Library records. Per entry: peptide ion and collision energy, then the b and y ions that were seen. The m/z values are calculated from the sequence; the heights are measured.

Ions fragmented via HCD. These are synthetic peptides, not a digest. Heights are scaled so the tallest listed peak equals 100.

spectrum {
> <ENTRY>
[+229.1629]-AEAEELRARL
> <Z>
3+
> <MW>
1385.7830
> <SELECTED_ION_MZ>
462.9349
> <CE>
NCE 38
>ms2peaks
* 132.102 : 8 "y1"
* 258.174 : 90 "y4++"
* 288.203 : 6 "y2"
* 301.207 : 25 "b1"
* 314.716 : 100 "y5++"
* 359.240 : 26 "y3"
* 379.238 : 22 "y6++"
* 430.250 : 85 "b2"
* 479.277 : 19 "y8++"
* 501.287 : 72 "b3"
* 514.782 : 14 "b7++"
* 543.799 : 9 "y9++"
* 628.351 : 3 "b9++"
* 630.330 : 73 "b4"
* 759.372 : 46 "b5"
* 872.456 : 2 "b6"
}

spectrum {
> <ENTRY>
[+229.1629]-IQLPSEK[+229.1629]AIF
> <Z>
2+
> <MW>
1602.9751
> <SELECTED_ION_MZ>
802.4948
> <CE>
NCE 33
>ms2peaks
* 343.254 : 47 "b1"
* 471.313 : 59 "b2"
* 510.800 : 2 "y7++"
* 584.397 : 64 "b3"
* 627.895 : 24 "b7++"
* 663.413 : 57 "b8++"
* 707.465 : 13 "y4"
* 719.955 : 100 "b9++"
* 768.482 : 3 "b5"
* 836.508 : 4 "y5"
* 897.524 : 9 "b6"
* 923.540 : 4 "y6"
* 1020.593 : 72 "y7"
* 1133.677 : 15 "y8"
* 1261.735 : 24 "y9"
}

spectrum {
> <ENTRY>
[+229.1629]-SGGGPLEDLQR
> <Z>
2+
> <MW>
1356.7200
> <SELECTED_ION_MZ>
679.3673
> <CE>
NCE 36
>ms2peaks
* 175.119 : 42 "y1"
* 303.178 : 6 "y2"
* 317.202 : 16 "b1"
* 374.224 : 7 "b2"
* 416.262 : 97 "y3"
* 431.245 : 9 "b3"
* 488.267 : 35 "b4"
* 531.289 : 23 "y4"
* 585.319 : 3 "b5"
* 660.331 : 4 "y5"
* 698.403 : 27 "b6"
* 827.446 : 27 "b7"
* 870.468 : 12 "y7"
* 927.489 : 5 "y8"
* 942.473 : 100 "b8"
* 984.511 : 10 "y9"
* 1041.532 : 18 "y10"
* 1055.557 : 16 "b9"
* 1183.616 : 15 "b10"
}

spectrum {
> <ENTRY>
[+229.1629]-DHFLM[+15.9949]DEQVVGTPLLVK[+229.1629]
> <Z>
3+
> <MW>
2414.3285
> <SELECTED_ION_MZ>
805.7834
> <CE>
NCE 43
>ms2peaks
* 241.632 : 7 "b2++"
* 315.166 : 44 "b3++"
* 345.197 : 36 "b1"
* 371.708 : 32 "b4++"
* 376.276 : 94 "y1"
* 399.786 : 1 "y5++"
* 445.226 : 31 "b5++"
* 475.344 : 72 "y2"
* 482.256 : 100 "b2"
* 502.739 : 64 "b6++"
* 567.260 : 33 "b7++"
* 588.428 : 51 "y3"
* 629.324 : 71 "b3"
* 631.290 : 15 "b8++"
* 701.512 : 15 "y4"
* 742.409 : 43 "b4"
* 798.565 : 38 "y5"
* 889.444 : 5 "b5"
* 899.613 : 1 "y6"
* 956.634 : 8 "y7"
* 1004.471 : 4 "b6"
* 1055.703 : 3 "y8"
* 1133.513 : 6 "b7"
* 1261.572 : 2 "b8"
}

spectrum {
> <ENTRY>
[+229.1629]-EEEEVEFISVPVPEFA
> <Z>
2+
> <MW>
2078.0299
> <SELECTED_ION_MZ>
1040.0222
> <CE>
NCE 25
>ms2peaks
* 237.123 : 6 "y2"
* 366.166 : 1 "y3"
* 463.219 : 100 "y4"
* 488.255 : 1 "b2"
* 562.287 : 1 "y5"
* 659.340 : 55 "y6"
* 746.341 : 2 "b4"
* 758.408 : 4 "y7"
* 845.409 : 7 "b5"
* 974.452 : 12 "b6"
* 1121.520 : 10 "b7"
* 1234.604 : 25 "b8"
* 1321.636 : 11 "b9"
* 1420.704 : 11 "b10"
* 1517.757 : 1 "b11"
* 1616.826 : 12 "b12"
}

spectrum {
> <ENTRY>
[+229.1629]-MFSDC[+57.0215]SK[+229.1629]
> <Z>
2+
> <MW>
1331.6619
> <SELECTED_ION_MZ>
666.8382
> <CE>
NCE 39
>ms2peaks
* 361.211 : 100 "b1"
* 376.276 : 36 "y1"
* 463.308 : 35 "y2"
* 508.279 : 43 "b2"
* 595.311 : 22 "b3"
* 710.338 : 8 "b4"
* 738.365 : 23 "y4"
* 825.397 : 49 "y5"
* 870.369 : 12 "b5"
* 957.401 : 10 "b6"
* 972.466 : 54 "y6"
}

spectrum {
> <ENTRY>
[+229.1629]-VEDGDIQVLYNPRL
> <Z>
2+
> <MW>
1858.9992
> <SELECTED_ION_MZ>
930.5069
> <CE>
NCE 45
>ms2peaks
* 288.203 : 2 "y2"
* 329.239 : 28 "b1"
* 385.256 : 21 "y3"
* 458.281 : 16 "b2"
* 499.299 : 5 "y4"
* 573.308 : 29 "b3"
* 630.330 : 7 "b4"
* 662.362 : 7 "y5"
* 745.357 : 100 "b5"
* 775.446 : 2 "y6"
* 858.441 : 24 "b6"
* 874.515 : 2 "y7"
* 986.499 : 27 "b7"
* 1002.573 : 13 "y8"
* 1085.568 : 5 "b8"
* 1115.657 : 10 "y9"
* 1287.706 : 5 "y11"
}

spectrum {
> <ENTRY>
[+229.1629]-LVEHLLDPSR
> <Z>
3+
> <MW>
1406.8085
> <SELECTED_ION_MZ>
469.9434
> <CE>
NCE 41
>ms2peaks
* 175.119 : 26 "y1"
* 262.151 : 2 "y2"
* 343.254 : 29 "b1"
* 354.716 : 23 "b4++"
* 359.204 : 100 "y3"
* 411.258 : 1 "b5++"
* 442.323 : 36 "b2"
* 474.231 : 4 "y4"
* 571.365 : 85 "b3"
* 587.315 : 9 "y5"
* 700.399 : 6 "y6"
* 708.424 : 11 "b4"
}

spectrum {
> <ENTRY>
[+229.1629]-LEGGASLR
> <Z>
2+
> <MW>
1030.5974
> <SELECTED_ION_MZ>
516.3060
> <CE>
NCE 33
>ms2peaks
* 175.119 : 100 "y1"
* 288.203 : 4 "y2"
* 343.254 : 22 "b1"
* 472.297 : 23 "b2"
* 529.318 : 5 "b3"
* 560.315 : 34 "y6"
* 586.340 : 12 "b4"
* 657.377 : 33 "b5"
* 689.358 : 38 "y7"
* 744.409 : 74 "b6"
* 857.493 : 27 "b7"
}

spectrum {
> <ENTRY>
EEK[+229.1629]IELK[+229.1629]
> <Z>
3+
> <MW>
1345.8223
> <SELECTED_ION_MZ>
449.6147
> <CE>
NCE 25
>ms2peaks
* 245.184 : 4 "y2++"
* 259.092 : 5 "b2"
* 308.679 : 7 "b3++"
* 365.221 : 8 "b4++"
* 366.247 : 3 "y4++"
* 376.276 : 81 "y1"
* 429.742 : 6 "b5++"
* 489.360 : 100 "y2"
* 544.876 : 29 "y5++"
* 616.350 : 41 "b3"
* 618.402 : 65 "y3"
* 729.434 : 8 "b4"
* 731.486 : 9 "y4"
* 858.477 : 5 "b5"
}

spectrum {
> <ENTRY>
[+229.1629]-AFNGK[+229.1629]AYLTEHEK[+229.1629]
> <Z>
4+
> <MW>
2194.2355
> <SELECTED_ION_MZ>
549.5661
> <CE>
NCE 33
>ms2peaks
* 301.207 : 4 "b1"
* 321.692 : 99 "y3++"
* 376.276 : 72 "y1"
* 386.214 : 10 "y4++"
* 436.737 : 13 "y5++"
* 448.276 : 4 "b2"
* 488.803 : 30 "b5++"
* 493.279 : 4 "y6++"
* 505.318 : 100 "y2"
* 524.321 : 82 "b6++"
* 562.319 : 3 "b3"
* 564.315 : 27 "b11+++"
* 574.811 : 1 "y7++"
* 583.330 : 1 "y11+++"
* 605.853 : 68 "b7++"
* 607.330 : 17 "b12+++"
* 632.352 : 4 "y12+++"
* 642.377 : 39 "y3"
* 662.395 : 41 "b8++"
* 712.919 : 30 "b9++"
* 771.420 : 10 "y4"
* 777.440 : 72 "b10++"
* 845.969 : 1 "b11++"
* 872.468 : 10 "y5"
* 985.552 : 1 "y6"
}

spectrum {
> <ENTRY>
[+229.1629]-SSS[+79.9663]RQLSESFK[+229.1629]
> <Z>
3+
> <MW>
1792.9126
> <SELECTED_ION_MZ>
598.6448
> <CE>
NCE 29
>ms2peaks
* 305.692 : 5 "y3++"
* 317.202 : 7 "b1"
* 364.171 : 18 "b4++"
* 376.276 : 70 "y1"
* 404.234 : 4 "b2"
* 428.200 : 17 "b5++"
* 470.271 : 10 "y6++"
* 484.742 : 29 "b6++"
* 523.344 : 51 "y2"
* 528.258 : 9 "b7++"
* 534.300 : 6 "y7++"
* 592.779 : 14 "b8++"
* 610.376 : 100 "y3"
* 612.351 : 65 "y8++"
* 739.419 : 39 "y4"
* 826.451 : 60 "y5"
* 939.535 : 20 "y6"
* 1067.593 : 13 "y7"
}